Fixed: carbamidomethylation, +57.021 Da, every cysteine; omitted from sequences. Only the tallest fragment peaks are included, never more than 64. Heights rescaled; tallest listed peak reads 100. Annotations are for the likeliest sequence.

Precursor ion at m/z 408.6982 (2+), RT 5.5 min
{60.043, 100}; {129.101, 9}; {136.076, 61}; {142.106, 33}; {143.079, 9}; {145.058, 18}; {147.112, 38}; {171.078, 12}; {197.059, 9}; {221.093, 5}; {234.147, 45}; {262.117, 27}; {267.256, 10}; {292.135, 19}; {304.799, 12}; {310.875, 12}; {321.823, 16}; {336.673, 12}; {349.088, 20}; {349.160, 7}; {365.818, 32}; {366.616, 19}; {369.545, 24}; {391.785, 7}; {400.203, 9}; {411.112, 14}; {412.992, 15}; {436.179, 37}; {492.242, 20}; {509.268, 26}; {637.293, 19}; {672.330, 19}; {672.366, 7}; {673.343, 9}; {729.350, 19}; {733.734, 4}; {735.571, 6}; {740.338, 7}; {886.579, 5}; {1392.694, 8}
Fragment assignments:
a1: 60.043
imm Y: 136.076
y2: 234.147
y1: 147.112
b4: 436.179
y4: 509.268
y4-NH3: 492.242
y5: 672.330
y6: 729.350
b2: 145.058
y5^2+: 336.673
y1-H2O: 129.101
Leading candidate: SGYQFSK, firm
Modifications: none; Calculated mass: 815.3814 Da; Backbone bonds with an ion: 6 of 6; Neutral mass: 815.382 Da

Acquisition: Digestion protease: trypsin. MS/MS fragmentation: CID.